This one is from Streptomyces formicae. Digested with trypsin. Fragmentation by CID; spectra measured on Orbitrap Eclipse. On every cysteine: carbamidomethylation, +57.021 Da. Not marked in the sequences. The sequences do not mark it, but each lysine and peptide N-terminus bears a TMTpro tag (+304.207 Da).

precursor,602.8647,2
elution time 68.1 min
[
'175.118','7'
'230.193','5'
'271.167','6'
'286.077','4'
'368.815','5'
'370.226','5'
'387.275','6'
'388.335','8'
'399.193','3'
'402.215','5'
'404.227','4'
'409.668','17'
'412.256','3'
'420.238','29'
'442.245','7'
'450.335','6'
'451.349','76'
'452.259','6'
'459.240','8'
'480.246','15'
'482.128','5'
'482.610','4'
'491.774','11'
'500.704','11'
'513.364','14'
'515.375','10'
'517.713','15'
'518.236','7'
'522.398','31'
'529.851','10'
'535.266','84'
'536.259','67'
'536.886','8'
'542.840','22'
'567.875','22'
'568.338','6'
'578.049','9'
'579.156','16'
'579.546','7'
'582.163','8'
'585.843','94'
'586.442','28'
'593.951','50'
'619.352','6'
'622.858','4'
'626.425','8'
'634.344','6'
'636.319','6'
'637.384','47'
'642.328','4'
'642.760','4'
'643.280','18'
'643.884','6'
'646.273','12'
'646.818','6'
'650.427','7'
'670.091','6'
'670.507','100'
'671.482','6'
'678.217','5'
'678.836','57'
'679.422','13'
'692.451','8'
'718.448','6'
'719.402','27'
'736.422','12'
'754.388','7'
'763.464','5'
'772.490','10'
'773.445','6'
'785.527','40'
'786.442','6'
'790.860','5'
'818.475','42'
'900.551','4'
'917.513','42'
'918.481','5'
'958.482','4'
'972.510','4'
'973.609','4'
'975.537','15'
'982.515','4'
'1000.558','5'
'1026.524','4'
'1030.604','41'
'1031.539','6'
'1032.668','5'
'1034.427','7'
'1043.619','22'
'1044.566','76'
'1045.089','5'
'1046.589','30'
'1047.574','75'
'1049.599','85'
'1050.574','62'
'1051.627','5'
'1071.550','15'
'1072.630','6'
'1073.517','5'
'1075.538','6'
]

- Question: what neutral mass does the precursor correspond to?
  It is 1203.715 Da, since (m/z − 1.00728) × 2 gives that value.

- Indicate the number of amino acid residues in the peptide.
  8 amino acid residues.

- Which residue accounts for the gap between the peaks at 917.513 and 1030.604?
  Gap of 113.091 observed, consistent with residue mass 113.084 for leucine or isoleucine (L/I).

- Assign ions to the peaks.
  b2 at 535.266, b6 at 917.513, b5 at 818.475, b7 at 1030.604, b1 at 420.238, b4 at 719.402, y1 at 175.118, y2-NH3 at 271.167, y3 at 387.275

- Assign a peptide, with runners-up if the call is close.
    DDALVVIR | very high